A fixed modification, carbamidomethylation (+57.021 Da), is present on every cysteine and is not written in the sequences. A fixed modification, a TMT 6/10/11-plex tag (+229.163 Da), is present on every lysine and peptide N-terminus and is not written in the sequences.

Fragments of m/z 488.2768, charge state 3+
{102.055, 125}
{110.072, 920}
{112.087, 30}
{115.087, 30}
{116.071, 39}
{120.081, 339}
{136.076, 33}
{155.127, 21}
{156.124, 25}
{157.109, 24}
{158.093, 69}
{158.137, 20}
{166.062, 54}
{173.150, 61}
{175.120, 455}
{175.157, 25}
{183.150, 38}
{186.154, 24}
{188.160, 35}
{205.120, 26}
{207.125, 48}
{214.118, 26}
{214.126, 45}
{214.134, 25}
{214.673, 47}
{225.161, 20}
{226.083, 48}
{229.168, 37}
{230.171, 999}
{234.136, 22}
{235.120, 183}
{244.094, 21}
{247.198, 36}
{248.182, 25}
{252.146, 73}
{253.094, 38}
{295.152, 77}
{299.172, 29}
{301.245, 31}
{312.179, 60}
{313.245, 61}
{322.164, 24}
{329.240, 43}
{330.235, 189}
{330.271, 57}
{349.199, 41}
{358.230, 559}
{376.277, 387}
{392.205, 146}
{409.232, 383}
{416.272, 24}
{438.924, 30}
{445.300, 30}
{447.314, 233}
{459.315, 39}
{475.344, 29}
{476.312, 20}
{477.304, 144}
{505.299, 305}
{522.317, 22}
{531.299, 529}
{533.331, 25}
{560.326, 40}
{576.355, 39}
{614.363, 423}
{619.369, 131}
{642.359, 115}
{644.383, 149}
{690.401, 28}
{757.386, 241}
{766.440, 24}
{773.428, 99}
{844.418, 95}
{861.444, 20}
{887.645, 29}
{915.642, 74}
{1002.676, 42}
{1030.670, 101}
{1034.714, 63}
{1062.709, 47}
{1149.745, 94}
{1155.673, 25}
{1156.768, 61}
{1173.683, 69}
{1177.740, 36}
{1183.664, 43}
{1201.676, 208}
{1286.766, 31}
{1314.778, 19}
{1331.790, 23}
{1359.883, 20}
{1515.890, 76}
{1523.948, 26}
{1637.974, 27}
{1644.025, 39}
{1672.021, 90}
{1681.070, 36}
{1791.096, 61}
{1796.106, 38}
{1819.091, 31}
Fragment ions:
- 102.055: immonium E
- 230.171: whole tag
- 301.245: a1
- 329.240: b1
- 376.277: y1
- 416.272: b2
- 447.314: y2
- 531.299: b3
- 576.355: y3
- 644.383: b4
- 690.401: y4
- 773.428: b5
Plausible peptides: {"VSDLENEAK": "99%"}
Modified residues: only the fixed ones; Theoretical neutral mass: 1461.8081 Da; Mass error: +0.3 ppm; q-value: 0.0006; Taxon: Homo sapiens; Neutral mass: 1461.809 Da

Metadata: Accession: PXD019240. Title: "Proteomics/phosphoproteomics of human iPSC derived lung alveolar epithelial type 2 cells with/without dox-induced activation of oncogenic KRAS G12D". Organism(s): Homo sapiens. Sample conditions: strain: iPSC line with NKX2-1 GFP and SFTPC tdTomato reporters; material: iPSC-derived alveolar epithelial type 2 cells; genotype: doxycycline-inducible KRAS G12D in AAVS1; extract: whole proteome; tmt mix: doxycycline vs vehicle. The proteins had been digested by trypsin. Instrument | Q Exactive HF-X. Note that fragments of known charge are reported as if singly charged.